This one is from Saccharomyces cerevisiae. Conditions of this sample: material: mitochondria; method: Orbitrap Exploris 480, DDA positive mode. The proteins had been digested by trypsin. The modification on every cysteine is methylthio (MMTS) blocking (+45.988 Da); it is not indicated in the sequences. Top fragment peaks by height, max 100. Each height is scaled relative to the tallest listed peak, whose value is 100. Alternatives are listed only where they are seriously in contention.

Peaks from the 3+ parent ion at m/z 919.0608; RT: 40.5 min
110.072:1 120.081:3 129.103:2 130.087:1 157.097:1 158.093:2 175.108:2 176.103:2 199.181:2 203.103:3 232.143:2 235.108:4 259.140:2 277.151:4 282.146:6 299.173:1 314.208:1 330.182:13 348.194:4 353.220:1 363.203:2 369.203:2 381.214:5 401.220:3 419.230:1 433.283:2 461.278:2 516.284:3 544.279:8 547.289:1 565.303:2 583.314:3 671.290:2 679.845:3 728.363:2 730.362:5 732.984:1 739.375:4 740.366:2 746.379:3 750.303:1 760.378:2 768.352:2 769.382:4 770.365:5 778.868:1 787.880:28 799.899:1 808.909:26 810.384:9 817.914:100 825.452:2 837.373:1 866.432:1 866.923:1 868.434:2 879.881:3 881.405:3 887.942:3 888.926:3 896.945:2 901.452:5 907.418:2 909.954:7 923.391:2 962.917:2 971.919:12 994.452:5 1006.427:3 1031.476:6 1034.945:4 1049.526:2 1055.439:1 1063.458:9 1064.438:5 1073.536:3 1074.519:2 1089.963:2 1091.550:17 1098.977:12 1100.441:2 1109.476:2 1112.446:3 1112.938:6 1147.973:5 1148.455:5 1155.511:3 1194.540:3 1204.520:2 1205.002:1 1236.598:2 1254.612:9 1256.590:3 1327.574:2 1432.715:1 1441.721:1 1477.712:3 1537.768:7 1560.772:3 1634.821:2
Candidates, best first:
  FSIIAGGS(ph)PSSSQEAFDSHGNTEHGR [0.95]
Modified residues: phosphorylation on S8; Molecular formula: C112H168N35O45P; Monoisotopic mass: 2754.1671 Da; Intensity explained: 24%; Bond coverage: 15 of 25; Order not fixed by the main ion series: F1-S2, S11-E14, A15-F16, G20-E23, G25-R26
Annotated peaks: 110.07 [immonium H], 120.08 [immonium F], 158.09 [y1-NH3], 232.14 [y2], 235.11 [b2], 299.17 [IAGG internal], 314.21 [SII internal], 330.18 [b3-H2O], 348.19 [b3], 369.20 [y3], 433.28 [a4], 461.28 [b4], 770.37 [y7], 879.88 [y16++], 907.42 [y8], 923.39 [y17++], 962.92 [y18-H2O++], 971.92 [y18++], 994.45 [y9], 1006.43 [y19-H3PO4++], 1034.95 [y20-H3PO4++], 1055.44 [y19++], 1063.46 [y21-H3PO4++], 1073.54 [b12-H3PO4], 1098.98 [y22-H3PO4++], 1109.48 [y10], 1112.45 [y21++], 1147.97 [y22++], 1155.51 [y23-H3PO4++], 1204.52 [y23++], 1327.57 [y12]